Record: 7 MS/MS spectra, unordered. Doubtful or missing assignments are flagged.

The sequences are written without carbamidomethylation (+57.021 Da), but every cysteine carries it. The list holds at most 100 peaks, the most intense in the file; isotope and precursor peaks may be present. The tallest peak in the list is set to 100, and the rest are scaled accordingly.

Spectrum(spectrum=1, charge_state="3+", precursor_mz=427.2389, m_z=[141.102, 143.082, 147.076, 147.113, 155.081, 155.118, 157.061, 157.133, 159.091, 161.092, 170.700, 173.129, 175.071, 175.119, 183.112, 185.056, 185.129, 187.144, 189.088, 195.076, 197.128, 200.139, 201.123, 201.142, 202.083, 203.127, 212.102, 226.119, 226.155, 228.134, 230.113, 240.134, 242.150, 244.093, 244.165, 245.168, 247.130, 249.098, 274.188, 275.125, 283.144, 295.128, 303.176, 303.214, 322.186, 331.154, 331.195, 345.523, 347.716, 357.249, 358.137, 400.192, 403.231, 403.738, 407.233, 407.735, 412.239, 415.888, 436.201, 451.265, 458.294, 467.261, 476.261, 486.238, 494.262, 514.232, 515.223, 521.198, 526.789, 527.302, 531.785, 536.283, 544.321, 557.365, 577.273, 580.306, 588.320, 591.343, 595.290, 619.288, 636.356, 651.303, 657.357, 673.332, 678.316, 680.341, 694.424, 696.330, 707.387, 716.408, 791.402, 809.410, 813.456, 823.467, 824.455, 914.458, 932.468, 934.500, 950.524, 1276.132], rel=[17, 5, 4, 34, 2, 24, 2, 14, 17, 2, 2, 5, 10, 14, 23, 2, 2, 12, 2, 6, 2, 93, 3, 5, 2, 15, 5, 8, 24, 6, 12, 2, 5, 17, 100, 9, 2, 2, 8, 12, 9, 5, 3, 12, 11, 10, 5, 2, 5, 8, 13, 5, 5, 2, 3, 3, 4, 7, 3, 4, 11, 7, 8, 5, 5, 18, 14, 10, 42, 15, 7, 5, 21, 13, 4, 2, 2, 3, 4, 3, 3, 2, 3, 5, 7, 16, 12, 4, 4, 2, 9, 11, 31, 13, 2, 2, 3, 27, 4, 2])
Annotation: y1 +K = 147.11 | y2 +P = 244.17 | y3 +L = 357.25 | y4 +T = 458.29 | y5 +V = 557.37 | y6 +H = 694.42 | y6(2+) = 347.72 | y7 +E = 823.47 | y7(2+) = 412.24 | y9(2+) +TQ = 526.79 | b2 +NI = 228.13 | y2-18 = 226.16 | y7-18(2+) = 403.23 | y8-17 = 934.50 | y8-18(2+) = 467.26 | a2 = 200.14 | internal HVTL = 451.27 | a2 isotope = 201.14 | y2 isotope = 245.17
Peptide: NITQEHVTLPK [0.99]
Modified residues: none

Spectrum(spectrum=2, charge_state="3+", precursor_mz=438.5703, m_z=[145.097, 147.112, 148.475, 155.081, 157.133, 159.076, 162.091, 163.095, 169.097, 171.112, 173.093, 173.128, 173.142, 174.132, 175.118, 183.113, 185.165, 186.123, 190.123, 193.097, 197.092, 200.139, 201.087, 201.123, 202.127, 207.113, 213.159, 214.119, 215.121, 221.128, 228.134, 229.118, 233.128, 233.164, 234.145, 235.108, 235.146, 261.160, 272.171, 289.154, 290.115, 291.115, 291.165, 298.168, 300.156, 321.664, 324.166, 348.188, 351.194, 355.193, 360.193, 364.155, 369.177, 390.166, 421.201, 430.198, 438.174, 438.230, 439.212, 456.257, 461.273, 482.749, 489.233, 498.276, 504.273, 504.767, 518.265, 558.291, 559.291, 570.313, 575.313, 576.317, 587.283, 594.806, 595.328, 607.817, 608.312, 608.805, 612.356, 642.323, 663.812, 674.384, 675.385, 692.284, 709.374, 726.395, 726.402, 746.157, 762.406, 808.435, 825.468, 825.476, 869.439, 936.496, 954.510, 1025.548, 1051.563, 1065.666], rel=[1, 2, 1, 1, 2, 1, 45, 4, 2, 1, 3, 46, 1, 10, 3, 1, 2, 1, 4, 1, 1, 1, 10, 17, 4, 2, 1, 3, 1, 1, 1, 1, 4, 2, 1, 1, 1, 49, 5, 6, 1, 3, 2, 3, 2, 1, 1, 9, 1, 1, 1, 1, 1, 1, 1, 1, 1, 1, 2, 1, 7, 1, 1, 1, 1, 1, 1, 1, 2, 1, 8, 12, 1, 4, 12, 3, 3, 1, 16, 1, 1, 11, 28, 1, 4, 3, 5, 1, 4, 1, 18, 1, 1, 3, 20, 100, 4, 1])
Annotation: y1 +R = 175.12 | y2 +P = 272.17 | y5 +PSR = 612.36 | y6 +N = 726.40 | y7 +V = 825.47 | y8 +E = 954.51 | y9 +A = 1025.55 | y10(2+) +Y = 594.81 | b2 +[+26.0157]-VY = 289.15 | b3 +A = 360.19 | b4 +E = 489.23 | y4-17 = 498.28 | y5-17 = 595.33 | y5-17(2+) = 298.17 | y6-17 = 709.37 | y6-17(2+) = 355.19 | y7-17 = 808.44 | y8-18 = 936.50 | y9-18(2+) = 504.27 | y9-17(2+) = 504.77 | a2 = 261.16 | internal AE-28 = 173.09 | internal VN-28 = 186.12 | internal AE = 201.09 | internal EV-28 = 201.12 | internal YA-28 = 207.11 | internal VN = 214.12 | internal EV = 229.12 | internal YA = 235.11 | internal AEV = 300.16 | internal EV-28 isotope = 202.13 | internal VN isotope = 215.12
Peptide: [+26.0157]-VYAEVNPSRPR [0.70]

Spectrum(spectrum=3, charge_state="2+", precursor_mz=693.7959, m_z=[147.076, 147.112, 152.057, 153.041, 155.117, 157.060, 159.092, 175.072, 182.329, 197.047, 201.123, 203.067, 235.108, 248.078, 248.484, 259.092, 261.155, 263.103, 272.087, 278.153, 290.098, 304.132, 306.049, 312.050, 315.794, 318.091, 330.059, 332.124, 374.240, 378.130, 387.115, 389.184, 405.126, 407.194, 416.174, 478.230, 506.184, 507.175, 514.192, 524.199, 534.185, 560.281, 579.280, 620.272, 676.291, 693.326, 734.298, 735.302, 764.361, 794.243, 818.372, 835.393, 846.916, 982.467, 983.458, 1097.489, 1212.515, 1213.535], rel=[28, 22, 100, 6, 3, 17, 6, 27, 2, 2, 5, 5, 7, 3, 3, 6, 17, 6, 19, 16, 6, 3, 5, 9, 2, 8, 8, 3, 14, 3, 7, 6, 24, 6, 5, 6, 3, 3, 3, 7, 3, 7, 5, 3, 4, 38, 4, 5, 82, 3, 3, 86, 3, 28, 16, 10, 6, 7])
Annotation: y1 +K = 147.11 | y2 +M = 278.15 | y3 +E = 407.19 | y4 +A = 478.23 | y5 +T = 579.28 | y7 +AN = 764.36 | y8 +A = 835.39 | y9 +F = 982.47 | y10 +D = 1097.49 | y11 +D = 1212.52 | b2 +SS = 175.07 | b3 +D = 290.10 | b4 +D = 405.13 | y3-18 = 389.18 | y6-17 = 676.29 | y8-17 = 818.37 | b2-18 = 157.06 | b3-18 = 272.09 | b4-18 = 387.12 | b5-18 = 534.19 | a2 = 147.08 | internal SD = 203.07 | internal DF-28 = 235.11 | internal DF = 263.10 | internal SDD = 318.09 | internal AEM = 332.12 | internal DDF = 378.13 | internal NTAE = 416.17
Peptide: SSDDFAANTAEMK [0.99]
Modified residues: none
Cleavage: one end was not made by the enzyme

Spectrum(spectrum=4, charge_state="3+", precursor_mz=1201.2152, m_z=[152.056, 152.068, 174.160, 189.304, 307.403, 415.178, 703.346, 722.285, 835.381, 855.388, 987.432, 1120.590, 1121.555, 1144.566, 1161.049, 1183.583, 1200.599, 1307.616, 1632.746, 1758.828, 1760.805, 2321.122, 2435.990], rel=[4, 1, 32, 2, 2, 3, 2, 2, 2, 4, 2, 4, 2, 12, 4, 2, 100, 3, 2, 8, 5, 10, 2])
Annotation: y6 = 722.29 | y7 +I = 835.38 | y10 +PIV = 1144.57 | y16 = 1758.83 | b9 = 987.43 | y31-18(2+) = 1632.75
Peptide: STEEPSQEVPASAEQAAEPSTEAEPIVIDESEDK as its M+2 isotope [0.60]

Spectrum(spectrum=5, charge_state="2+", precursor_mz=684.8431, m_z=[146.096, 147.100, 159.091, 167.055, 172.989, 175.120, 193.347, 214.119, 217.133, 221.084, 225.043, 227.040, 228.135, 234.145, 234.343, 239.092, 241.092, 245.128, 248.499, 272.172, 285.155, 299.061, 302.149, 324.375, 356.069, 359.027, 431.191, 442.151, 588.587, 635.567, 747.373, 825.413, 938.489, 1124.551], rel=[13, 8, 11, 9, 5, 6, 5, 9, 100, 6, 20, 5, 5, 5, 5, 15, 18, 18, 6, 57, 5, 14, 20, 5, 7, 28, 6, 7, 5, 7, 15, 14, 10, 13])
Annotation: y2 +SK = 234.15 | y7 = 825.41 | y8 +L = 938.49 | y10 +GE = 1124.55 | b2 +[+26.0157]-AF = 245.13 | b3 +G = 302.15 | b4 +E = 431.19 | a2 = 217.13
Peptide: [+26.0157]-AFGELSQTFQSK [0.35]

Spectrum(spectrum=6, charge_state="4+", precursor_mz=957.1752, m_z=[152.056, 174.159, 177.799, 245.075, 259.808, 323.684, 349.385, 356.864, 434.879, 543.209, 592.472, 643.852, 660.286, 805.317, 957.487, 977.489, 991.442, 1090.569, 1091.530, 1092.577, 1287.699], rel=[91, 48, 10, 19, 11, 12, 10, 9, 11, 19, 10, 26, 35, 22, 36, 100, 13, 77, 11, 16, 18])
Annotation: y11 = 977.49 | y12 +I = 1090.57 | y14(2+) +PV = 643.85 | b2 +DE = 245.08 | b7 = 660.29 | b6-18 = 543.21
Peptide: DEASSAVTSDEEDQEDLATTDSENPVIN[+0.9840]GASSAAALSK [0.55]

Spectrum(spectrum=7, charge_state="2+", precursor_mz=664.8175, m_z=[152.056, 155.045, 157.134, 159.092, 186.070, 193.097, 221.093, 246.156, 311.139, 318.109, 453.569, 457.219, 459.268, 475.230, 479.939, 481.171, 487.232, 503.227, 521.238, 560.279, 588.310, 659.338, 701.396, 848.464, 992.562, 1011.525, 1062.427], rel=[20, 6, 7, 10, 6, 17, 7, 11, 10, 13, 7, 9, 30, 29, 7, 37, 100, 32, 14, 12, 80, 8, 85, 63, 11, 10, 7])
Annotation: y2 +AR = 246.16 | y4 +VN = 459.27 | y5 +E = 588.31 | y6 +I = 701.40 | y7 +F = 848.46 | y8 +Y = 1011.53 | b2 +GN[-17.0265] = 155.05 | b3 +Y = 318.11 | b4 +Y = 481.17 | internal YF = 311.14
Peptide: GN[-17.0265]YYFIEVNAR [0.70]

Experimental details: Taxon: Caenorhabditis elegans. Proteolysis: trypsin. The instrument used was Q Exactive. Fragments with a clear isotope pattern were recalculated as singly charged ions.